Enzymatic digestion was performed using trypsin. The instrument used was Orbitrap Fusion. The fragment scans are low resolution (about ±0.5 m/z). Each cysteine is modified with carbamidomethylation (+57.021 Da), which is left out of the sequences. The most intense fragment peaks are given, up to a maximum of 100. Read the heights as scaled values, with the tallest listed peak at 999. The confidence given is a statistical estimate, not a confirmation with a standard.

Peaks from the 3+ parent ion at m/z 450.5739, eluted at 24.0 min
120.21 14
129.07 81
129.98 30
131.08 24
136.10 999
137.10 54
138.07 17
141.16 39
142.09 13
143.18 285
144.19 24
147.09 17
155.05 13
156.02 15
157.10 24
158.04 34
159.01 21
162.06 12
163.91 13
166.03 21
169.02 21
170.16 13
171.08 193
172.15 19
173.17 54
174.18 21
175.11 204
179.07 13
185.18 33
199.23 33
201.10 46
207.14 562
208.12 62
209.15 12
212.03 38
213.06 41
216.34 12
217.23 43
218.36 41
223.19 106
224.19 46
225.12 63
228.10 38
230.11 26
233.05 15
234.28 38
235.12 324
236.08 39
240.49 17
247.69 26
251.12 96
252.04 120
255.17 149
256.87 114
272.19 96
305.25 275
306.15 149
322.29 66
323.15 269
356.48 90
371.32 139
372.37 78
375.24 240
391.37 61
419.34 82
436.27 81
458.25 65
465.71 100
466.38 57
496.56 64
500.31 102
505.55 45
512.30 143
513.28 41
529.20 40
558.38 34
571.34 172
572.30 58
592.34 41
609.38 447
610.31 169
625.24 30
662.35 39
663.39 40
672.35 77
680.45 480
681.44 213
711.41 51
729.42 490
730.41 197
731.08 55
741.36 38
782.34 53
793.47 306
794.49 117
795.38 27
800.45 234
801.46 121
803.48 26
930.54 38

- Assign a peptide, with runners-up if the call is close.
  AYANHLAPHSIR (99%)

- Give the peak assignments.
  175.11 -> y1; 375.24 -> y3; 512.30 -> y4; 256.87 -> y4++; 609.38 -> y5; 680.45 -> y6; 793.47 -> y7; 930.54 -> y8; 465.71 -> y8++; 558.38 -> y10++; 235.12 -> b2; 741.36 -> b7; 371.32 -> b7++; 157.10 -> y1-H2O; 592.34 -> y5-NH3; 207.14 -> a2; 136.10 -> imm. Y; 513.28 -> y4 isotope; 610.31 -> y5 isotope; 681.44 -> y6 isotope; 794.49 -> y7 isotope